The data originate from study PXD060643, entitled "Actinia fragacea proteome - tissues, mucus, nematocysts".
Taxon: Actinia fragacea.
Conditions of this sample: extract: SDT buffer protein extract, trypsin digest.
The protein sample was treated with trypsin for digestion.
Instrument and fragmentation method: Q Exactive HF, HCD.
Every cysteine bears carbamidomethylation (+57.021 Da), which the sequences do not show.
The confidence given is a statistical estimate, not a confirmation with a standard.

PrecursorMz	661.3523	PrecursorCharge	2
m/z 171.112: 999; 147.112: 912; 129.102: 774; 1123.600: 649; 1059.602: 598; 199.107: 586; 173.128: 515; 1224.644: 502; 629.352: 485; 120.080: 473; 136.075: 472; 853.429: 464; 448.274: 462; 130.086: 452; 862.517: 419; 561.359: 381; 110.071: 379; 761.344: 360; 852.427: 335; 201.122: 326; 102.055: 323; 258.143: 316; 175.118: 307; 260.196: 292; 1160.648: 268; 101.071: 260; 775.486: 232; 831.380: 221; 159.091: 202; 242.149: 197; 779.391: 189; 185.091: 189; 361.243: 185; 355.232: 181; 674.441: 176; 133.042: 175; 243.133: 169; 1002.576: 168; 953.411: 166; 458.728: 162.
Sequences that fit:
1. PTGGM(ox)STIISTLK, 0.99
Mods: oxidation on M5 | Calculated mass: 1320.6959 Da | Precursor mass error: -4.4 ppm | Matched intensity: 65% | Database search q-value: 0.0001 | Stretches of unproven order: G3-M5
Annotated peaks: 171.112 = a2, 147.112 = y1, 129.102 = y1-H2O, 1123.600 = y11, 1059.602 = y11-CH4SO, 199.107 = b2, 173.128 = IS-CO internal, 1224.644 = y12, 629.352 = precursor-CH4SO++, 448.274 = y4, 130.086 = y1-NH3, 862.517 = y8, 561.359 = y5, 761.344 = b8, 201.122 = IS internal, 260.196 = y2, 1160.648 = y12-CH4SO, 775.486 = y7, 361.243 = y3, 674.441 = y6, 1002.576 = y10-CH4SO